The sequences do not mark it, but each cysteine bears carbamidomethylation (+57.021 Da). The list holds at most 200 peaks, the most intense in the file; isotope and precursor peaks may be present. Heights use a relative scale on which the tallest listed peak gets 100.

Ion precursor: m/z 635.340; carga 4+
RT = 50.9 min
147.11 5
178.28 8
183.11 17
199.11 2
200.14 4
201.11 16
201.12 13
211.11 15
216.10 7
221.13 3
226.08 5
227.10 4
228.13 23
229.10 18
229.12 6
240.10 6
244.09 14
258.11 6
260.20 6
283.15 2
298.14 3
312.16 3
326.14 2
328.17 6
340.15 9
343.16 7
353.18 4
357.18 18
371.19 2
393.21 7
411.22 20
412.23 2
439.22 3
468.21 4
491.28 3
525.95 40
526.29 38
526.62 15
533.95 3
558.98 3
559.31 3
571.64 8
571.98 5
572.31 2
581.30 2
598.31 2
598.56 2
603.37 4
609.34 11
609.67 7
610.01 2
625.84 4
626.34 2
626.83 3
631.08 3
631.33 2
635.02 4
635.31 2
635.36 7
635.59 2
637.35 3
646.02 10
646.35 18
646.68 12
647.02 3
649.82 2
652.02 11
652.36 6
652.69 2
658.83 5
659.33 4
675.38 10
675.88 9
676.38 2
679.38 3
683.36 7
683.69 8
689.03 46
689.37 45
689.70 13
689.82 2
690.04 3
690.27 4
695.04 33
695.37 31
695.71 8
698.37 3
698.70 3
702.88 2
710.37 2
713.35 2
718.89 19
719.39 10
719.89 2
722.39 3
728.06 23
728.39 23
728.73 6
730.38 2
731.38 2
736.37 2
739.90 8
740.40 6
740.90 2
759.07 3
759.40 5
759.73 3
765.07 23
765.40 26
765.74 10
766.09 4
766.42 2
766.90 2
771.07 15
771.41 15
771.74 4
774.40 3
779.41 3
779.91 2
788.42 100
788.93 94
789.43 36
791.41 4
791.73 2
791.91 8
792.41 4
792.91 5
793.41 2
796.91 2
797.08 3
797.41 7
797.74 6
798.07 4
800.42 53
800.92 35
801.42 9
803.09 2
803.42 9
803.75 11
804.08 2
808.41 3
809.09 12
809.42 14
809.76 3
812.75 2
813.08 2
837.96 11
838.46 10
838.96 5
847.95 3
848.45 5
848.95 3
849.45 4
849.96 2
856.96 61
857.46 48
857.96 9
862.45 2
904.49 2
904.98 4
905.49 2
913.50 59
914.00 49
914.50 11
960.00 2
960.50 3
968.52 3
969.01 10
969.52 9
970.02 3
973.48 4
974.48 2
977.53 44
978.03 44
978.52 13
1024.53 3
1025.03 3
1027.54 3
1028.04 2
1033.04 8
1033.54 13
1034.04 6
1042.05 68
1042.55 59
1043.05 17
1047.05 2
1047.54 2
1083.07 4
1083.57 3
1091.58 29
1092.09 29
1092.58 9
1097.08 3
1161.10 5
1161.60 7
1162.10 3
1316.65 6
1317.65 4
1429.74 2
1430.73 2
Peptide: LNEVEQLLYYLQNRRDSLSGK
Confidence: near certain, 99%
Formula: C111H180N32O36; Monoisotopic mass: 2537.3238 Da; Share of listed intensity explained: 57%; Residues the ladder does not order: L11-D16, S17-G20
Explained peaks:
- y_1, 147.11
- int. SL-18, 183.11
- a_2, 200.14
- int. SL, 201.12
- b_2-17, 211.11
- int. NE-28, 216.10
- int. NE-18, 226.08
- b_2, 228.13
- int. EV, 229.12
- int. EQ-18, 240.10
- int. NE, 244.09
- int. EQ, 258.11
- b_3-17, 340.15
- int. NEV, 343.16
- int. EQL-18, 353.18
- b_3, 357.18
- int. EQL, 371.19
- b_4-17, 439.22
- y_5, 491.28
- y_13^3, 533.95
- y_14^3, 571.64
- y_14^3 M+1, 571.98
- y_14^3 M+2, 572.31
- y_15^3, 609.34
- y_15^3 M+1, 609.67
- y_15^3 M+2, 610.01
- precursor-17^4, 631.08
- precursor-17^4 M+1, 631.33
- y_11^2, 637.35
- y_16^3, 652.02
- y_16^3 M+1, 652.36
- y_16^3 M+2, 652.69
- b_16^3, 683.36
- b_16^3 M+1, 683.69
- y_17^3, 695.04
- y_17^3 M+1, 695.37
- y_17^3 M+2, 695.71
- y_12-17^2, 710.37
- b_6, 713.35
- y_12^2, 718.89
- y_12^2 M+1, 719.39
- y_12^2 M+2, 719.89
- y_18^3, 728.06
- y_18^3 M+1, 728.39
- y_18^3 M+2, 728.73
- y_19^3, 771.07
- y_19^3 M+1, 771.41
- y_19^3 M+2, 771.74
- y_13-18^2, 791.41
- y_13-17^2, 791.91
- y_13-17^2 M+1, 792.41
- y_13-17^2 M+2, 792.91
- y_13-17^2 M+3, 793.41
- y_13^2, 800.42
- y_13^2 M+1, 800.92
- y_13^2 M+2, 801.42
- b_7-18, 808.41
- y_20^3, 809.09
- y_20^3 M+1, 809.42
- y_20^3 M+2, 809.76
- y_14-18^2, 847.95
- y_14-17^2, 848.45
- y_14-17^2 M+1, 848.95
- y_14-17^2 M+2, 849.45
- y_14-17^2 M+3, 849.96
- y_14^2, 856.96
- y_14^2 M+1, 857.46
- y_14^2 M+2, 857.96
- y_15-18^2, 904.49
- y_15-17^2, 904.98
- y_15-17^2 M+1, 905.49
- y_15^2, 913.50
- y_15^2 M+1, 914.00
- y_15^2 M+2, 914.50
- y_16-18^2, 968.52
- y_16-17^2, 969.01
- y_16-17^2 M+1, 969.52
- y_16-17^2 M+2, 970.02
- y_16^2, 977.53
- y_16^2 M+1, 978.03
- y_16^2 M+2, 978.52
- b_16^2, 1024.53
- b_16^2 M+1, 1025.03
- y_17-18^2, 1033.04
- y_17-17^2, 1033.54
- y_17-17^2 M+1, 1034.04
- y_17^2, 1042.05
- y_17^2 M+1, 1042.55
- y_17^2 M+2, 1043.05
- y_18-17^2, 1083.07
- y_18-17^2 M+1, 1083.57
- y_18^2, 1091.58
- y_18^2 M+1, 1092.09
- y_18^2 M+2, 1092.58

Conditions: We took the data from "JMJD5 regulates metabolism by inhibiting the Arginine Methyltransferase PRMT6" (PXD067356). Species in the dataset: Homo sapiens and Mus musculus. PAC digest on HILIC beads (KingFisher) with trypsin; nanoLC on 25 cm Aurora C18 column, 70 min gradient; Orbitrap Fusion Lumos, DIA mode (45 windows). Sample conditions: genotype: JMJD5 catalytically dead mutant. Digested with trypsin. Mass spectrometer Orbitrap Fusion Lumos, fragmentation HCD.